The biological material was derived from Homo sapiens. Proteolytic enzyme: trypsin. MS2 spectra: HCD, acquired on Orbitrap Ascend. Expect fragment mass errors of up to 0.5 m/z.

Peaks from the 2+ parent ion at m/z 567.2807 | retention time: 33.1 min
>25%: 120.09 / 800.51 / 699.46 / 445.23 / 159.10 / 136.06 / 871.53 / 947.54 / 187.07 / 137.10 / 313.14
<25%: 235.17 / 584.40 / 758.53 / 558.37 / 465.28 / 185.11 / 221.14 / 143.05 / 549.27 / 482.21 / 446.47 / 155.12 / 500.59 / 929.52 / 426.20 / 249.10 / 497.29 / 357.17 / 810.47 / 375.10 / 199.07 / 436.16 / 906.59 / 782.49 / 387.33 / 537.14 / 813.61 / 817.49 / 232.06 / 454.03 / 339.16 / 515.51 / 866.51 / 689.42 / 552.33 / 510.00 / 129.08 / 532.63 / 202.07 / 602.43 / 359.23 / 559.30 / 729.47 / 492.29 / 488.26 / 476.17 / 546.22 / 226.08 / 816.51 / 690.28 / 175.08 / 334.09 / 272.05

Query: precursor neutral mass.
Result 1132.547 Da; calc: (m/z − 1.00728) × 2.

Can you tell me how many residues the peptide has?
11 residues long.

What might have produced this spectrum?
DAFTDSAISAK(+8.01)
Confidence in the match: secure

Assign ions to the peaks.
120.09 -> immonium F, 800.51 -> y8, 699.46 -> y7, 159.10 -> a2, 947.54 -> y9, 187.07 -> b2, 313.14 -> y3, 584.40 -> y6, 558.37 -> parent-18^2, 155.12 -> y1, 929.52 -> y9-18, 426.20 -> y4, 497.29 -> y5, 782.49 -> y8-18, 510.00 -> y10^2, 226.08 -> y2, 334.09 -> b3

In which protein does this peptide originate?
Ataxin-2 (ATXN2, Q99700), residues 351 to 361.

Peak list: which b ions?
b2 and b3.

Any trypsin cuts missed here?
None present.

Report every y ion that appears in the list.
y1, y2, y3, y4, y5, y6, y7, y8, y9 and y10.